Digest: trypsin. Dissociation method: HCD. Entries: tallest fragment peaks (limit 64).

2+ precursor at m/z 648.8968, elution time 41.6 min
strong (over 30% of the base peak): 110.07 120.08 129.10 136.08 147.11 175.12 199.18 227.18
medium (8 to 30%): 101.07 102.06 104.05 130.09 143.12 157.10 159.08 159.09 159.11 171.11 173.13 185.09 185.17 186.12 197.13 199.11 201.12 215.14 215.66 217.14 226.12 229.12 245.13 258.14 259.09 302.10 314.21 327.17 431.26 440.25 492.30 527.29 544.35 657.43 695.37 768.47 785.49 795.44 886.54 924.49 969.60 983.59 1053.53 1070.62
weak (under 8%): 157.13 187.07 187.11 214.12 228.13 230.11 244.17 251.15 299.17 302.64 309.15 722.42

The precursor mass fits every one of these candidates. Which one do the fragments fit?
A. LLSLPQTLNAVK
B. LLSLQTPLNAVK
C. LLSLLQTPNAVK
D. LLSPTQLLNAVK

Select D (LLSPTQLLNAVK). Matched b and y fragment ions: 8 for A, 8 for B, 7 for C and 11 for D.

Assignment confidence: 0.99
Marked peaks: 199.18 -> a2+ | 227.18 -> b2+ | 129.10 -> y1-H2O+ | 147.11 -> y1+ | 983.59 -> y9+ | 1070.62 -> y10+ | 886.54 -> y8+ | 492.30 -> y9++ | 657.43 -> y6+ | 544.35 -> y5+ | 785.49 -> y7+ | 130.09 -> y1-NH3+ | 431.26 -> y4+ | 101.07 -> Q immonium | 327.17 -> int. PTQ | 440.25 -> int. PTQL | 314.21 -> b3+ | 299.17 -> int. LNA | 309.15 -> int. PTQ-H2O